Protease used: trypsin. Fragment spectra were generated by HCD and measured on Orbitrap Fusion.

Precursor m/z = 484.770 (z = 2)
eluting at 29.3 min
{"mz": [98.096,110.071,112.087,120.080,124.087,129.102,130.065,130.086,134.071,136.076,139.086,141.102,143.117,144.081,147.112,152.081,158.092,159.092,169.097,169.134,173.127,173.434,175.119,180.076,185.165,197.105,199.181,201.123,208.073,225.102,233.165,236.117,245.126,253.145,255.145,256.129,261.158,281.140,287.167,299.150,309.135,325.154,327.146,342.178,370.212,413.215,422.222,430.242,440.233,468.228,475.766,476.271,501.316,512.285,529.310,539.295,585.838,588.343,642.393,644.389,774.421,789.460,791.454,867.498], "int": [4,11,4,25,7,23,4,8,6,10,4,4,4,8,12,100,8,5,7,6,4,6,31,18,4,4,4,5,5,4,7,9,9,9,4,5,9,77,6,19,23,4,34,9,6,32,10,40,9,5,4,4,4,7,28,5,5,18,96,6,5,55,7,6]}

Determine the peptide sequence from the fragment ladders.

Precursor at m/z 484.770 and 2+, hence neutral mass 967.525 Da.

y ladder, starting at 19.018 for water plus a proton, read from the C-terminus:
y1 175.119: +156.101 = R
y 430.242: +255.123 = a stretch of undetermined residues
y 529.310: +99.068 = V
y 642.393: +113.083 = L/I
y 789.460: +147.067 = F
Between the last y ion and the whole peptide (MH+): 179.07 = H with the terminal +42.01

b-ion series, N-terminus onward, starting at 1.007 (a proton):
b1 180.076: +179.069 = H with the terminal +42.01
b2 327.146: +147.070 = F
b3 440.233: +113.087 = L/I
b4 539.295: +99.062 = V

That gives (+42.01)-HFLV(255.123 Da)R; these steps do not settle the rest. Any L could be I.

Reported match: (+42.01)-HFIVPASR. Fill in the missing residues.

255.123 Da is PAS, whose residues add up to 255.122.
Its calculated mass is 967.524 Da, and the precursor gives 967.525.

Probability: 90%
Peak labels:
175.119 y1+
430.242 y4+
529.310 y5+
642.393 y6+
789.460 y7+
180.076 b1+
327.146 b2+
440.233 b3+
539.295 b4+
158.092 y1-NH3+
245.126 y2-NH3+
413.215 y4-NH3+
512.285 y5-NH3+
309.135 b2-H2O+
422.222 b3-H2O+
152.081 a1+
299.150 a2+
475.766 prec-H2O++
141.102 int(PA-CO)
169.097 int(PA)
233.165 int(FI-CO)
256.129 int(PAS)
261.158 int(FI)
110.071 imm. H
112.087 imm. R-NH3
120.080 imm. F
476.271 prec-H2O++ M+1